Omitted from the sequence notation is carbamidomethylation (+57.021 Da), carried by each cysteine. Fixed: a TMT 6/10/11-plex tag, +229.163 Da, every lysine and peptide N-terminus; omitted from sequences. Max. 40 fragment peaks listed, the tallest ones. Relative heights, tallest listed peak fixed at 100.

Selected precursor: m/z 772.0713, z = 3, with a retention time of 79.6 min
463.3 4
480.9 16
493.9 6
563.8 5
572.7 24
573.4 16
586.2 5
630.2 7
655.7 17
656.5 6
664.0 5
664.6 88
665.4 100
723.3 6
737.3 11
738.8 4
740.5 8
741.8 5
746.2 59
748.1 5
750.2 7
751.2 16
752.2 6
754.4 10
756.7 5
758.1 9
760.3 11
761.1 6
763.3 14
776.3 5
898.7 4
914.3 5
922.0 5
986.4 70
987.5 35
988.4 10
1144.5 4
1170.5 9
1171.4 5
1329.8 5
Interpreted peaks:
y2: 463.3
y7++: 480.9
y9: 1144.5
y9++: 572.7
y11++: 664.6
b8: 986.4
b10: 1170.5
y9-H2O++: 563.8
y11-H2O++: 655.7
b8 13C: 987.5
b10 13C: 1171.4
Call: MGPSSSPIPSPSPSPTDSK, probability 90%
Formula: C94[13C]8H166N22[15N]2O34S | Theoretical neutral mass: 2313.1928 Da | Error: -0.3 ppm | Explained intensity: 43% | Backbone bonds with an ion: 4 of 18 | Order not fixed by the main ion series: M1-I8, P9-S10, P11-S12, P13-D17, S18-K19

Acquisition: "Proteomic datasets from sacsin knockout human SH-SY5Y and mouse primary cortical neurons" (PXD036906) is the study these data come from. Species: Mus musculus. The enzyme used for digestion was trypsin. Peptide fragmentation: CID. Expect fragment mass errors of up to 0.5 m/z.